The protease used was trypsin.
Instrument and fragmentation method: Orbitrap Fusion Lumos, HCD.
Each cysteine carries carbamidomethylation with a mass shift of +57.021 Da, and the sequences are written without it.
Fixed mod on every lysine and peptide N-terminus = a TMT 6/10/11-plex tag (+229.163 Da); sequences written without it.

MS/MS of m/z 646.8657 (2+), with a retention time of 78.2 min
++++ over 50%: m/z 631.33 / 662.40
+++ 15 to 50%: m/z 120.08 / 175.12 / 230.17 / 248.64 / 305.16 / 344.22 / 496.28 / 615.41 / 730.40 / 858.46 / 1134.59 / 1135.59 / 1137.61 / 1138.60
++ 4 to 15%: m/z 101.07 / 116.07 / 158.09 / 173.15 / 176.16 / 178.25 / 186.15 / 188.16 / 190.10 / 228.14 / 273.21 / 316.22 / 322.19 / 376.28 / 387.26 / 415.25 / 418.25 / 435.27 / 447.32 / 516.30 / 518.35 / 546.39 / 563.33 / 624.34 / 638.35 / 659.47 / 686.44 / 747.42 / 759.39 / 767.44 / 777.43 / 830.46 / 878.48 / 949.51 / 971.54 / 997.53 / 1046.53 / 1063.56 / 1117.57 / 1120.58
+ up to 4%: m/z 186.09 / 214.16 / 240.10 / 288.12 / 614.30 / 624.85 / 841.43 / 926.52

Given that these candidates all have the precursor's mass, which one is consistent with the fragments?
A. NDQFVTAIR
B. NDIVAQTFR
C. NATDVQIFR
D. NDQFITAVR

Candidate C. The counts of b and y ions that match are 3 for A, 5 for B, 15 for C and 3 for D.

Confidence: very high, 99%
Peak assignments:
mz,ion
175.12,y1
322.19,y2
435.27,y3
563.33,y4
662.40,y5
777.43,y6
878.48,y7
949.51,y8
344.22,b1
415.25,b2
516.30,b3
631.33,b4
730.40,b5
858.46,b6
971.54,b7
158.09,y1-NH3
305.16,y2-NH3
418.25,y3-NH3
614.30,b4-NH3
841.43,b6-NH3
316.22,a1
387.26,a2
830.46,a6
638.35,p-NH3^2
228.14,int VQ
288.12,int ATD
101.07,imm. Q
120.08,imm. F
230.17,cleaved tag